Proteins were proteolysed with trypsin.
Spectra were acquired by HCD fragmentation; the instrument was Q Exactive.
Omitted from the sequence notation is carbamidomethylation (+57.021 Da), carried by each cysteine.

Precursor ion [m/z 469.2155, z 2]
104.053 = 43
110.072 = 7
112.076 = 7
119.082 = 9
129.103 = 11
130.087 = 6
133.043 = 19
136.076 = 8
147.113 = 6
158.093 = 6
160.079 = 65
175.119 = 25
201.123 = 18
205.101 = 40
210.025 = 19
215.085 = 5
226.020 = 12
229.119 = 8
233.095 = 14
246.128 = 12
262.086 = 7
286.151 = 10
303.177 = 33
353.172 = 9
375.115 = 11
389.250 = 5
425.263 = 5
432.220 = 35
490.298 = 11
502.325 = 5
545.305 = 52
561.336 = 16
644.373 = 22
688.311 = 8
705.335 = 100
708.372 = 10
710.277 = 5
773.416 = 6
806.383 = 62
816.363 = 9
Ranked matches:
#1 MTCLEQR (high)
Modifications: only the fixed ones | Chemical formula: C36H64N12O13S2 | Error: +0.8 ppm | Share of listed intensity explained: 63% | Bond coverage: 6 of 6 | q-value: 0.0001 | Species: Homo sapiens | Stretches of unproven order: none
Fragment ions: 175.119 -> y1, 303.177 -> y2, 432.220 -> y3, 545.305 -> y4, 705.335 -> y5, 353.172 -> y5²⁺, 806.383 -> y6, 233.095 -> b2, 158.093 -> y1-NH3, 286.151 -> y2-NH3, 688.311 -> y5-NH3, 215.085 -> b2-H2O, 375.115 -> b3-H2O, 205.101 -> a2, 262.086 -> internal-TC, 104.053 -> imm M, 133.043 -> imm C(cam)